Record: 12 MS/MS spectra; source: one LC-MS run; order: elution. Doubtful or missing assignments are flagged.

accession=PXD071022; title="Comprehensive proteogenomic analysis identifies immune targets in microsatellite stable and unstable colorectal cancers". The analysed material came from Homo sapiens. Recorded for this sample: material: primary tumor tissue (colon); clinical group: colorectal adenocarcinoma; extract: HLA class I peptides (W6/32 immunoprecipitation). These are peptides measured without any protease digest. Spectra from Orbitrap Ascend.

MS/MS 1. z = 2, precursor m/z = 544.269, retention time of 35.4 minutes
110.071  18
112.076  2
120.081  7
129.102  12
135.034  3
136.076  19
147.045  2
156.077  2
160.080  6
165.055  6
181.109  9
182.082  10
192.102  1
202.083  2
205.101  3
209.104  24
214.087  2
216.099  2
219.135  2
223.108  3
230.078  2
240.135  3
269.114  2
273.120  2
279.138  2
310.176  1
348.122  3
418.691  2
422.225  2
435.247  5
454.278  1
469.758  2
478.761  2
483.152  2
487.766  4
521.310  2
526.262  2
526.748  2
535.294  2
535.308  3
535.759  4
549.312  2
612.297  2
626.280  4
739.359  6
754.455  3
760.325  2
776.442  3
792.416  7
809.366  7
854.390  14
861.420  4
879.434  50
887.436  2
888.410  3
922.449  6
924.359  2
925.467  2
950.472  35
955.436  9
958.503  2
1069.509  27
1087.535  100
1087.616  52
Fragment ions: 549.312 [y4+]; 879.434 [y7+]; 950.472 [y8+]; 209.104 [b2+]; 809.366 [b7+]; 922.449 [b8+]; 861.420 [y7-H2O+]; 181.109 [a2+]; 535.759 [prec-NH3++]; 1087.535 [prec+]; 110.071 [imm H]; 120.081 [imm F]
Peptide candidates:
1. HASENNRIF, strong, 90%
Intensity explained: 51%
Taxon: Homo sapiens
Likely interfering peptide: MTDIKNDSY/2 at m/z 543.74, with 182.082 [y1+]; 269.114 [y2+]; 348.122 [b3+]; 626.280 [y5+]; 739.359 [y6+]; 854.390 [y7+]; 955.436 [y8+]

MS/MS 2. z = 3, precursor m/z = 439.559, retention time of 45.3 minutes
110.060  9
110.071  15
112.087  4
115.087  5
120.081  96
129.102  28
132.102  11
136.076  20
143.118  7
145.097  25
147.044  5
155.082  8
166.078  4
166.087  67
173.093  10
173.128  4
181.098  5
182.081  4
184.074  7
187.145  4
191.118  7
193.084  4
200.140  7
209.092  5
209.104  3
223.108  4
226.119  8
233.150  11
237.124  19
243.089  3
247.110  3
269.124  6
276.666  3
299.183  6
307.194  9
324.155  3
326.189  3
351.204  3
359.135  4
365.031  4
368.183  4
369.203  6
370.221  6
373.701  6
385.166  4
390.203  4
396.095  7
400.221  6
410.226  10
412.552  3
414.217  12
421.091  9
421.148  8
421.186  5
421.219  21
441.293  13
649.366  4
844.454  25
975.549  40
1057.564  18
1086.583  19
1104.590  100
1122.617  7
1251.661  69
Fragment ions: no ion series assigned
Peptide candidates: unassigned

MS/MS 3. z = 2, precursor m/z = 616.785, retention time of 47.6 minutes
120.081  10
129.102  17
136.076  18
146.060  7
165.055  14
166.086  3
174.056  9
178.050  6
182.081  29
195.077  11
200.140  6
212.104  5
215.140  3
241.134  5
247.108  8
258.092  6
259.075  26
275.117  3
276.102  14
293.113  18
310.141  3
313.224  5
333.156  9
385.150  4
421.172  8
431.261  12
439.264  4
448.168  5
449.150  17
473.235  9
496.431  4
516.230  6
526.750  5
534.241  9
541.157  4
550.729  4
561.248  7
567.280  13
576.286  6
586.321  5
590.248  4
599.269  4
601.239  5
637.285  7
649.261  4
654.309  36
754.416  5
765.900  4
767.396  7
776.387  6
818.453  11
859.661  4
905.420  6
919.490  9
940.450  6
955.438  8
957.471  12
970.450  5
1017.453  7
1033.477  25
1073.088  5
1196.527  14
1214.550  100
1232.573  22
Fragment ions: no ion series assigned
Peptide candidates: no reliable match

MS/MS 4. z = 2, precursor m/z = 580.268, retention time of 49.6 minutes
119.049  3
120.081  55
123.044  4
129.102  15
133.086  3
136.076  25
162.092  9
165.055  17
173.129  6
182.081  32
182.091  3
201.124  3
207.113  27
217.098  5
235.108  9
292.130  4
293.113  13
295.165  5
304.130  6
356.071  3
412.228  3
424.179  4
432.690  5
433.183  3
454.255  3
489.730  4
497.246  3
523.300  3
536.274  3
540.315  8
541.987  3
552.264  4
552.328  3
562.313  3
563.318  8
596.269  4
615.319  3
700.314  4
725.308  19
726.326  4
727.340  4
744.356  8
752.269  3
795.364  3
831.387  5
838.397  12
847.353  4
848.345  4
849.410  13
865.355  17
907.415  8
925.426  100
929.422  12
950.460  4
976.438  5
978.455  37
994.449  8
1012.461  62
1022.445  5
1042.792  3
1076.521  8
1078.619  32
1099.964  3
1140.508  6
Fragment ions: 182.081 [y1+]; 596.269 [y4+]; 725.308 [y5+]; 838.397 [y6+]; 925.426 [y7+]; 1012.461 [y8+]; 235.108 [b2+]; 849.410 [b7+]; 978.455 [b8+]; 489.730 [b8++]; 293.113 [y2-H2O+]; 907.415 [y7-H2O+]; 994.449 [y8-H2O+]; 217.098 [b2-H2O+]; 304.130 [b3-H2O+]; 207.113 [a2+]; 950.460 [a8+]; 173.129 [internal SI-CO]; 201.124 [internal SI]; 120.081 [imm F]; 136.076 [imm Y]
Peptide candidates:
1. FSSIEREEY, very strong, 99%
Intensity explained: 64%
Taxon: Homo sapiens

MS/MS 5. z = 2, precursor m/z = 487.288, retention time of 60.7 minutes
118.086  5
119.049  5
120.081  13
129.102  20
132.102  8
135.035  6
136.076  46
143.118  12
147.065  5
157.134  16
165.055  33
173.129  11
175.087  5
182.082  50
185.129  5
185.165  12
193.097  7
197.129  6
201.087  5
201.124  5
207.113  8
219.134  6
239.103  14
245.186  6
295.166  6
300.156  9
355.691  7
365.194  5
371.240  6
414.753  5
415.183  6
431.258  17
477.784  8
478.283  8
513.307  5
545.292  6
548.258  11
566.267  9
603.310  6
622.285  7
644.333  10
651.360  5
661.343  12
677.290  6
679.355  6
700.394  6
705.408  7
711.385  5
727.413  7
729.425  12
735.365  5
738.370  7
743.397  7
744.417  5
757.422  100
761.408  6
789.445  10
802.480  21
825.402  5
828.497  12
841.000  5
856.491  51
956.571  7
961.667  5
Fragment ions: 118.086 [y1+]; 789.445 [y7+]; 185.129 [b2+]; 644.333 [b6+]; 757.422 [b7+]; 856.491 [b8+]; 157.134 [a2+]; 729.425 [a7+]; 828.497 [a8+]; 478.283 [prec-H2O++]
Peptide candidates:
1. ALSRESLVV, weak, 45%

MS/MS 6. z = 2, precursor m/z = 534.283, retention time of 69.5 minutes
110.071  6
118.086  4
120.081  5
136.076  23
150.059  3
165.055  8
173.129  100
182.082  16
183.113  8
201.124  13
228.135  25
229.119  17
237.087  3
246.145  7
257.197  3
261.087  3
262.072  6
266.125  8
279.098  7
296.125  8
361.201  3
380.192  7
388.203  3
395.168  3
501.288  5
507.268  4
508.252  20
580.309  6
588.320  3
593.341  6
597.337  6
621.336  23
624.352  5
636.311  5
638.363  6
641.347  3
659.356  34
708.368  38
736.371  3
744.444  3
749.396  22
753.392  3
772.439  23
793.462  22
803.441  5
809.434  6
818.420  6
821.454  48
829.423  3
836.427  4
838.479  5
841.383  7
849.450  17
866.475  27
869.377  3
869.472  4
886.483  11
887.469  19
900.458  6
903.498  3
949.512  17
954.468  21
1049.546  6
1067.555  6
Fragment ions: 182.082 [y1+]; 296.125 [y2+]; 388.203 [b3+]; 501.288 [b4+]; 588.320 [b5+]; 659.356 [b6+]; 772.439 [b7+]; 886.483 [b8+]; 279.098 [y2-NH3+]; 641.347 [b6-H2O+]; 744.444 [a7+]; 1067.555 [prec+]; 136.076 [imm Y]
Peptide candidates:
1. KQMLSALNY, strong, 95%
Intensity explained: 19%
Taxon: Homo sapiens

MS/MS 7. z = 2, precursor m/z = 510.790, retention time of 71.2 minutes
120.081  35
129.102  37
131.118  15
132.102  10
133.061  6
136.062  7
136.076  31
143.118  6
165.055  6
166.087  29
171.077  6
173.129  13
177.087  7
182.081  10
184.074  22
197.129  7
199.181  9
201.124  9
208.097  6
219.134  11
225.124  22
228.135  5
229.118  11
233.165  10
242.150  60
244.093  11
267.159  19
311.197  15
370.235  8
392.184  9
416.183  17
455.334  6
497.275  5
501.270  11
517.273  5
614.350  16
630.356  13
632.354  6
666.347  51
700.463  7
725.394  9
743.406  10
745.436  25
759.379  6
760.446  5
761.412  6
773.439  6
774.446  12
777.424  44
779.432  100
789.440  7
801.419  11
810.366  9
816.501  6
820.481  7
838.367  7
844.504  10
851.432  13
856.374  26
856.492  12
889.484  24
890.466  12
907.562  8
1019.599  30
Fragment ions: no ion series assigned
Peptide candidates: unknown

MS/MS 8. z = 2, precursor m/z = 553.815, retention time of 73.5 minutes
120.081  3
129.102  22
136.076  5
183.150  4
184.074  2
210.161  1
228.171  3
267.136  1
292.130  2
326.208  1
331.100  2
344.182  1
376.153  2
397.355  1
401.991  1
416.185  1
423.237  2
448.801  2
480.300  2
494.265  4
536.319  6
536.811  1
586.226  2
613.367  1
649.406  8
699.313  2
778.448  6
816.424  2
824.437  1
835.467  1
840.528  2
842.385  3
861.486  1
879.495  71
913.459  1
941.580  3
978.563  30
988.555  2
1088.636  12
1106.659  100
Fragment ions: no ion series assigned
Peptide candidates: no reliable match
Seems to contain ions of: KVTELLRTF/2 at m/z 553.83, with 228.171 [b2+]; 267.136 [y2+]; 423.237 [y3+]; 536.319 [y4+]; 649.406 [y5+]; 778.448 [y6+]; 840.528 [b7+]; 879.495 [y7+]; 941.580 [b8+]; 978.563 [y8+]

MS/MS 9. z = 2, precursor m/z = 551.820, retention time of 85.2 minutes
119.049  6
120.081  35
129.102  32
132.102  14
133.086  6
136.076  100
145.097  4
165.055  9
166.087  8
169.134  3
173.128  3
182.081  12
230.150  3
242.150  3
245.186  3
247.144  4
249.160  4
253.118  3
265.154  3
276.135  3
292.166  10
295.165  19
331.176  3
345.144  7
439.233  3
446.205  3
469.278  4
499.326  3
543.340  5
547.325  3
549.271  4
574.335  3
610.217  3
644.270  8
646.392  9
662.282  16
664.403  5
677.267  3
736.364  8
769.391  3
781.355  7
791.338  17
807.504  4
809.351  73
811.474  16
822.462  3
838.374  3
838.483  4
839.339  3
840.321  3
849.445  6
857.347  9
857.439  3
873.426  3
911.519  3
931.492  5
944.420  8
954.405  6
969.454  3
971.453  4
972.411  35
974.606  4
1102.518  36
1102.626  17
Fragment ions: 166.087 [y1+]; 265.154 [y2+]; 664.403 [y6+]; 811.474 [y7+]; 292.166 [b2+]; 439.233 [b3+]; 838.483 [b7+]; 469.278 [b8++]; 247.144 [y2-H2O+]; 646.392 [y6-H2O+]; 1102.626 [prec+]; 120.081 [imm F]; 136.076 [imm Y]
Peptide candidates:
1. YKFGLTKVF, weak, 45%
Likely interfering peptide: KAMDDTFYL/2 at m/z 552.26, with 132.102 [y1+]; 295.165 [y2+]; 446.205 [b4+]; 662.282 [b6+]; 809.351 [b7+]; 972.411 [b8+]

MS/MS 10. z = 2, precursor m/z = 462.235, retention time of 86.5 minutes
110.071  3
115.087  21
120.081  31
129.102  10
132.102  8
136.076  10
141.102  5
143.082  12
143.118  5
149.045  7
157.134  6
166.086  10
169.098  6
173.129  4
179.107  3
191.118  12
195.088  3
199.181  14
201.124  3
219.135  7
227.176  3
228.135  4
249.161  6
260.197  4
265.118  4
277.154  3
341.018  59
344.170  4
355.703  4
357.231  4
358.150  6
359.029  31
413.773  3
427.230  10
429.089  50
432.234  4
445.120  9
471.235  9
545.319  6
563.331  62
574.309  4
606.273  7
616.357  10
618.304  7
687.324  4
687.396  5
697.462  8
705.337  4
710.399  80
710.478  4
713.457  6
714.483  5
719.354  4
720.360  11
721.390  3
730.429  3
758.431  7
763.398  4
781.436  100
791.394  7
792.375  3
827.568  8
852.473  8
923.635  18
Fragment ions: 132.102 [y1+]; 219.135 [y2+]; 195.088 [b2+]; 358.150 [b3+]; 471.235 [b4+]; 618.304 [b5+]; 705.337 [b6+]; 792.375 [b7+]; 201.124 [y2-H2O+]; 687.324 [b6-H2O+]; 344.170 [b6-H2O++]; 110.071 [imm H]; 120.081 [imm F]; 136.076 [imm Y]
Peptide candidates:
1. HGYIFSSL, strong, 90%
Intensity explained: 13%
Taxon: Homo sapiens
Likely interfering peptide: AAAFGRIAF/2 at m/z 462.26, with 143.082 [b2+]; 166.086 [y1+]; 563.331 [y5+]; 574.309 [b6+]; 687.396 [b7+]; 710.399 [y6+]; 758.431 [b8+]; 781.436 [y7+]; 852.473 [y8+]

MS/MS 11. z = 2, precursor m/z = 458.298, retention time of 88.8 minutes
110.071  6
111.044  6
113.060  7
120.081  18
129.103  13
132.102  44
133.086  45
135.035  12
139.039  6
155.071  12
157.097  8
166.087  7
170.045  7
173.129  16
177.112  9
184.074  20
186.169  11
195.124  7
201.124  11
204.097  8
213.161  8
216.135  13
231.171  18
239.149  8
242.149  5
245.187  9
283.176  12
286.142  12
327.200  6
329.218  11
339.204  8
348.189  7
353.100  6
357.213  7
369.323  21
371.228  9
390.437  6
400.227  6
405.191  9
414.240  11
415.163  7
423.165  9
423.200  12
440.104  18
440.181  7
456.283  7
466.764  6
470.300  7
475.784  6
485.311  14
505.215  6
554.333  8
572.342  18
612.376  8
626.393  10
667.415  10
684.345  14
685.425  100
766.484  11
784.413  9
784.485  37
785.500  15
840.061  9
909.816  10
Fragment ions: 132.102 [y1+]; 231.171 [y2+]; 216.135 [b2+]; 329.218 [b3+]; 485.311 [b5+]; 572.342 [b6+]; 685.425 [b7+]; 784.485 [b8+]; 213.161 [y2-H2O+]; 554.333 [b6-H2O+]; 667.415 [b7-H2O+]; 766.484 [b8-H2O+]; 357.213 [internal LGVS]
Peptide candidates:
1. SKLGVSLVL, strong, 95%
Intensity explained: 36%
Taxon: Homo sapiens

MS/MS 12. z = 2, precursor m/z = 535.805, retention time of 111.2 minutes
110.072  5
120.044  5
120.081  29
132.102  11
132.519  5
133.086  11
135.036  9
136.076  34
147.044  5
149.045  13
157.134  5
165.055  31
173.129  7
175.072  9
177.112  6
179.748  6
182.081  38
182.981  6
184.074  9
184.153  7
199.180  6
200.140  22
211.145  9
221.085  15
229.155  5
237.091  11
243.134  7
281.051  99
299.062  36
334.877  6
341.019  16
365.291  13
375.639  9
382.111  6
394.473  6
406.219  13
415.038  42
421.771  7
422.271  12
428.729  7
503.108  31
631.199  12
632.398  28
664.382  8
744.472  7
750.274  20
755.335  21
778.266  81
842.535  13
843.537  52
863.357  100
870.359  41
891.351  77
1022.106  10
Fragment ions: no ion series assigned
Peptide candidates: unidentified